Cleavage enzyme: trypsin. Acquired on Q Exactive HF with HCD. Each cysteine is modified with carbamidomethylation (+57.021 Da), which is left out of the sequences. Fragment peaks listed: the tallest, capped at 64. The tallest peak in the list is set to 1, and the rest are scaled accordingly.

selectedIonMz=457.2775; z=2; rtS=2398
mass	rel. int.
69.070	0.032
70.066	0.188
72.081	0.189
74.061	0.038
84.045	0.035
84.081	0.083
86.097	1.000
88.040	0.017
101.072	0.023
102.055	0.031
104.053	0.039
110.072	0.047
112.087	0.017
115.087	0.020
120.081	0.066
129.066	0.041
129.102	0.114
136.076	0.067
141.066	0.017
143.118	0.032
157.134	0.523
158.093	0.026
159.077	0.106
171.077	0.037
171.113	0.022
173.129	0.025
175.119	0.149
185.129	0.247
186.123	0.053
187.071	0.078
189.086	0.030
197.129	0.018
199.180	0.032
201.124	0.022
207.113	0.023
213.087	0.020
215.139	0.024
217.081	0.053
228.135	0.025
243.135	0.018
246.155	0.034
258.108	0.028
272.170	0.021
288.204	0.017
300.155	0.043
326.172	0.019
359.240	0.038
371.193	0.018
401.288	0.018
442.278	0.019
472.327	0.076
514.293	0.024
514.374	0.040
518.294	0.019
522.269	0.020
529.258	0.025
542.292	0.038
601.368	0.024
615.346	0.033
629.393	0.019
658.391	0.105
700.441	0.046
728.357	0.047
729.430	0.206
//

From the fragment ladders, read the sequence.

The 2+ precursor at m/z 457.2775 corresponds to a neutral mass of 912.540 Da.

The y-ion series, read from the C-terminus, with a start of 19.018 (water plus a proton):
y1 175.119: +156.101 = R
y2 246.155: +71.036 = A
y3 359.240: +113.085 = L/I
y4 472.327: +113.087 = L/I
y5 601.368: +129.041 = E
y6 658.391: +57.023 = G
y7 729.430: +71.039 = A
Remainder from the last y ion to MH+: 184.12 = a gap consistent with A + L/I

These singly charged ions give only part of the sequence: [184.12]AGELLAR. I and L are not distinguished.

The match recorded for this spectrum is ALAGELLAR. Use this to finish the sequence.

The gap of 184.12 is AL, calculated 184.121.
Its calculated mass is 912.539 Da, and the precursor gives 912.540.

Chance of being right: 99%
Interpreted peaks: y1 175.119, y2 246.155, y3 359.240, y4 472.327, y5 601.368, y6 658.391, y7 729.430, b2 185.129, y1-NH3 158.093, a2 157.134, int(AG-CO) 101.072, int(AG) 129.066, int(GE-CO) 159.077, int(GE) 187.071, int(EL-CO) 215.139, int(EL) 243.135, int(AGE) 258.108, int(GEL) 300.155, int(LAGE) 371.193, E-H2O immonium 84.045, L/I immonium 86.097, E immonium 102.055, R-NH3 immonium 112.087